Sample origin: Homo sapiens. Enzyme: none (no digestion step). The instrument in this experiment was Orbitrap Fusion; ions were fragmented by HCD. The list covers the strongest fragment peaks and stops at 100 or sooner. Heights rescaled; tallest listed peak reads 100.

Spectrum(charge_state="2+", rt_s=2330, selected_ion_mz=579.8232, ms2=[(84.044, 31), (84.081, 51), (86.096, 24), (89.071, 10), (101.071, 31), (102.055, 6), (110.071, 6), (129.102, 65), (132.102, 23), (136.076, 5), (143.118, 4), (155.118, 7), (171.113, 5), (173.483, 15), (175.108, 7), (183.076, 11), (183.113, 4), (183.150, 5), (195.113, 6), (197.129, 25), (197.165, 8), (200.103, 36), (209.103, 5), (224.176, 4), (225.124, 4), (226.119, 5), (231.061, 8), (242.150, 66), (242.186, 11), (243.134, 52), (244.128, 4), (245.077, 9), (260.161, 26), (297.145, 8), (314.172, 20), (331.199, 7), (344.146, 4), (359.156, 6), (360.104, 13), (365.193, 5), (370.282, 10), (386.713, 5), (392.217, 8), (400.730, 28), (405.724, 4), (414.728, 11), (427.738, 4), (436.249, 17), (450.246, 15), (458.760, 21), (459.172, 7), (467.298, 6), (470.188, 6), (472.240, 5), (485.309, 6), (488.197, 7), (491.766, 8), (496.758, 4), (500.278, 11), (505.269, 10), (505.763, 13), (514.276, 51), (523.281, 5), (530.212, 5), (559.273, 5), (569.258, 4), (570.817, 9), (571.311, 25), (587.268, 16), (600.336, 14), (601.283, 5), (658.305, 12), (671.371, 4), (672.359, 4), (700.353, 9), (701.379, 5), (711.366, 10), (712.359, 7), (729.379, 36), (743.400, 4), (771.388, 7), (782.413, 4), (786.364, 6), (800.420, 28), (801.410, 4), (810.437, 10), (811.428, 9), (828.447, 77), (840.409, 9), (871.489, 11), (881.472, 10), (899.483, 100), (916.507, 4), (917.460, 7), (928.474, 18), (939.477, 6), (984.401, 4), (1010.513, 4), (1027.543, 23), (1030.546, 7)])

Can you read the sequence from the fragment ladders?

Converting the precursor at m/z 579.8232 (2+) to neutral mass gives 1157.632 Da.

Here is the y series, read from the C-terminus and starting from water plus a proton (19.018):
y1 132.102: +113.084 = L/I
y2 260.161: +128.059 = Q
y3 331.199: +71.038 = A
y ion 917.460: +586.261 = an unread stretch
y ion 1030.546: +113.086 = L/I
Difference between MH+ and the last y ion: 128.09 = K

b series, N-terminal residue first, counted from a proton (1.007):
b2 242.186: +241.179 = a gap, perhaps K + L/I
b3 370.282: +128.096 = K
b4 485.309: +115.027 = D
b5 600.336: +115.027 = D
b6 729.379: +129.043 = E
b7 828.447: +99.068 = V
b8 899.483: +71.036 = A
b9 1027.543: +128.060 = Q
From the final b ion to the whole peptide (MH+ minus water): 113.09 = L/I

Match: KLKDDEVAQL, calculated mass 1157.629 Da. Telling L from I takes more than these masses.

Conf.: very high, 99%
What each peak is: 132.102 [y(1)], 260.161 [y(2)], 331.199 [y(3)], 917.460 [y(8)], 1030.546 [y(9)], 242.186 [b(2)], 370.282 [b(3)], 485.309 [b(4)], 600.336 [b(5)], 729.379 [b(6)], 365.193 [b(6) 2+], 828.447 [b(7)], 414.728 [b(7) 2+], 899.483 [b(8)], 450.246 [b(8) 2+], 1027.543 [b(9)], 514.276 [b(9) 2+], 242.150 [y(2)-H2O], 243.134 [y(2)-NH3], 314.172 [y(3)-NH3], 224.176 [b(2)-H2O], 467.298 [b(4)-H2O], 711.366 [b(6)-H2O], 712.359 [b(6)-NH3], 810.437 [b(7)-H2O], 811.428 [b(7)-NH3], 405.724 [b(7)-H2O 2+], 881.472 [b(8)-H2O], 1010.513 [b(9)-NH3], 505.269 [b(9)-H2O 2+], 505.763 [b(9)-NH3 2+], 701.379 [a(6)], 871.489 [a(8)], 570.817 [precursor-H2O 2+], 571.311 [precursor-NH3 2+], 143.118 [int VA-CO], 171.113 [int VA], 200.103 [int AQ], 231.061 [int DD], 244.128 [int KD], 245.077 [int DE], 344.146 [int DEV], 359.156 [int KDD], 360.104 [int DDE], 459.172 [int DDEV], 472.240 [int LKDD], 488.197 [int KDDE], 84.044 [E-H2O immonium], 84.081 [K-NH3 immonium], 86.096 [L/I immonium], 101.071 [Q immonium], 102.055 [E immonium]